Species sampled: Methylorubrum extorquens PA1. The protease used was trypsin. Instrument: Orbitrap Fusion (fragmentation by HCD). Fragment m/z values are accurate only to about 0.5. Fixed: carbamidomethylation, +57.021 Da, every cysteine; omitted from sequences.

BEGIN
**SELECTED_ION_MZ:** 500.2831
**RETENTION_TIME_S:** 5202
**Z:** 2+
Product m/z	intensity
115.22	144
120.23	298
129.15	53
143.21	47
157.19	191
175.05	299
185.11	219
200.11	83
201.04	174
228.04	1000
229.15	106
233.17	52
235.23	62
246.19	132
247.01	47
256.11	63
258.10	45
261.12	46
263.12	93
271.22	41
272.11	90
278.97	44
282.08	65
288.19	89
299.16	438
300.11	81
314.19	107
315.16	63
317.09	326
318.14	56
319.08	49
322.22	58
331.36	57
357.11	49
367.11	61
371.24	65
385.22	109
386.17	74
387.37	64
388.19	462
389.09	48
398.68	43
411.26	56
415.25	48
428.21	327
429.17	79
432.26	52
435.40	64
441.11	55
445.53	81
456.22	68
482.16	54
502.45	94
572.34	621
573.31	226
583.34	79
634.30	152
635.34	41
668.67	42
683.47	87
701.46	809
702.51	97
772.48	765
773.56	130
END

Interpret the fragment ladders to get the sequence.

Precursor m/z = 500.2831, charge = 2+, neutral mass = 998.552 Da.

We read the y series from the C-terminus, starting from water plus a proton (19.018):
y1 175.05: +156.03 = R
y2 246.19: +71.14 = A
y3 317.09: +70.90 = A
y4 388.19: +71.10 = A
y6 572.34: +184.15 = a gap (could be A + L/I, or P + S, in either order)
y7 701.46: +129.12 = E
y8 772.48: +71.02 = A
Beyond the last y ion, up to the whole peptide (MH+): 227.08 = a gap (could be A + R, or K/Q + V, or L/I + N, in either order)

Stepping through the b ions from the N-terminus, beginning from a proton (1.007):
b? 115.22: +114.21 = a mass that would fit N, or G + G
b? 228.04: +112.82 = L/I
b? 299.16: +71.12 = A
b? 428.21: +129.05 = E

Putting the steps together: <114.21>LAE<184.15>AAAR. This is not a full sequence. I and L are not distinguished.

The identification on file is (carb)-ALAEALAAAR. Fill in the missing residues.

- (carb)-A: calculated 114.043, observed 114.21
- AL: calculated 184.121, observed 184.15
Total: 998.551 Da calculated, 998.552 Da from the precursor.

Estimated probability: 85%
Matched peaks: y1 (175.05), y2 (246.19), y3 (317.09), y4 (388.19), y6 (572.34), y7 (701.46), y8 (772.48), b1 (115.22), b2 (228.04), b3 (299.16), b4 (428.21), y1-H2O (157.19), y4-NH3 (371.24), a2 (200.11), a3 (271.22), b7 or y7-H2O (683.47), y4 13C (389.09), b4 13C (429.17), y6 13C (573.31), y7 13C (702.51), y8 13C (773.56)